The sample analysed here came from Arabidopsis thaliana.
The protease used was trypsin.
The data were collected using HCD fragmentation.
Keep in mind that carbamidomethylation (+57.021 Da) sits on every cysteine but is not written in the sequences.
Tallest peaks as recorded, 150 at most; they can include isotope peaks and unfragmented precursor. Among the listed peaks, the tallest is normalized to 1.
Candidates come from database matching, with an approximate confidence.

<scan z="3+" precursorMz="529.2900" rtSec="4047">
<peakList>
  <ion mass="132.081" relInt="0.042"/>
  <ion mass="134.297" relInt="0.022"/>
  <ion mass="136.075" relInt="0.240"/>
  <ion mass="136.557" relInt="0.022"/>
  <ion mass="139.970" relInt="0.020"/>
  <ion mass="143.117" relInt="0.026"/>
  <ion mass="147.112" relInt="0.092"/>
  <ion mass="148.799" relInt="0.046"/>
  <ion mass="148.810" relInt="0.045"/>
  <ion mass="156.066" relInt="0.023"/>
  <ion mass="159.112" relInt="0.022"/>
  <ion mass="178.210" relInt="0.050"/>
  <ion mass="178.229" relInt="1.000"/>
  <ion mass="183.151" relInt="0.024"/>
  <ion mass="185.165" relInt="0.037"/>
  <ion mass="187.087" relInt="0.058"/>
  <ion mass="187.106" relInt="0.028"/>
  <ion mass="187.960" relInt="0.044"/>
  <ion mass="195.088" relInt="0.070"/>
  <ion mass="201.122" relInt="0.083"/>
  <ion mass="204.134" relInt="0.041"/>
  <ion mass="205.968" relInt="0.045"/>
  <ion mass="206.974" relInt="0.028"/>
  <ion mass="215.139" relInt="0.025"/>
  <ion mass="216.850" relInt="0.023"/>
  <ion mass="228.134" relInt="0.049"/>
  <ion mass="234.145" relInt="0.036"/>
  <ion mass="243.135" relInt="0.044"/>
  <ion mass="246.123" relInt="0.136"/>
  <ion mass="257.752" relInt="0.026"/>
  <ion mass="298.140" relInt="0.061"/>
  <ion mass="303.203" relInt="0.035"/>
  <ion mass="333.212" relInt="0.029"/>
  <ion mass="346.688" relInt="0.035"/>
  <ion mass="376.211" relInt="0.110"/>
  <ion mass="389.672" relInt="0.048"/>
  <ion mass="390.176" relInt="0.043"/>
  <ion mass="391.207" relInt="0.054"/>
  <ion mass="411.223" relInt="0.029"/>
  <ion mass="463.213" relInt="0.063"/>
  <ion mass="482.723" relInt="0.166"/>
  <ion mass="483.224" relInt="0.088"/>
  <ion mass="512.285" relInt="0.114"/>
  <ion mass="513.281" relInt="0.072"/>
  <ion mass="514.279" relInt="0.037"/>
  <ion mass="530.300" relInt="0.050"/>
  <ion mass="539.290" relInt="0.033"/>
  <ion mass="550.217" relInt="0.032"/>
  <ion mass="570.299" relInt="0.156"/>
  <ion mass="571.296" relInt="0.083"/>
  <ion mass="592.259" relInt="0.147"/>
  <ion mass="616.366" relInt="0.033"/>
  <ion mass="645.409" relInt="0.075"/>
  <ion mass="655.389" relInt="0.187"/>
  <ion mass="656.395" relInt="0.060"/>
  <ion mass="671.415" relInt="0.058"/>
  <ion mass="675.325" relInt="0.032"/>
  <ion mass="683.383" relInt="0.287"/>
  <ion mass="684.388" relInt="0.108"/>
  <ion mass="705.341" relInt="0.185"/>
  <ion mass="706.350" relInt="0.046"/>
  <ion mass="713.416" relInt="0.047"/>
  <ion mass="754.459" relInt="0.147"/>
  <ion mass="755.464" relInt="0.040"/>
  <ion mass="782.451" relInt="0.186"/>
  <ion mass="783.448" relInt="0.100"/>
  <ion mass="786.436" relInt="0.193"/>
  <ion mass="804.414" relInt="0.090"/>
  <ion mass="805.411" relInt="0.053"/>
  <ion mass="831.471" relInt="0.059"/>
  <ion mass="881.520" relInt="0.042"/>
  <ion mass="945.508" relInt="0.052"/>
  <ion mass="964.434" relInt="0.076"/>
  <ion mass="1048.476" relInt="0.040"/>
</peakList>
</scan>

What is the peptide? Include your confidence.
RLQDGLVVLENDSK
Est. probability: 0.99

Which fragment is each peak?
147.112 y1 | 234.145 y2 | 463.213 y4 | 592.259 y5 | 705.341 y6 | 804.414 y7 | 513.281 b4 | 570.299 b5 | 683.383 b6 | 782.451 b7 | 881.520 b8 | 655.389 a6 | 754.459 a7 | 656.395 a6 iso1 | 684.388 b6 iso1 | 706.350 y6 iso1 | 755.464 a7 iso1 | 783.448 b7 iso1 | 805.411 y7 iso1

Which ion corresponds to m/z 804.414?
The signal at m/z 804.414 corresponds to y7, namely the last 7 residues (VLENDSK), charge 1+.

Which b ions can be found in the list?
b4, b5, b6, b7 and b8.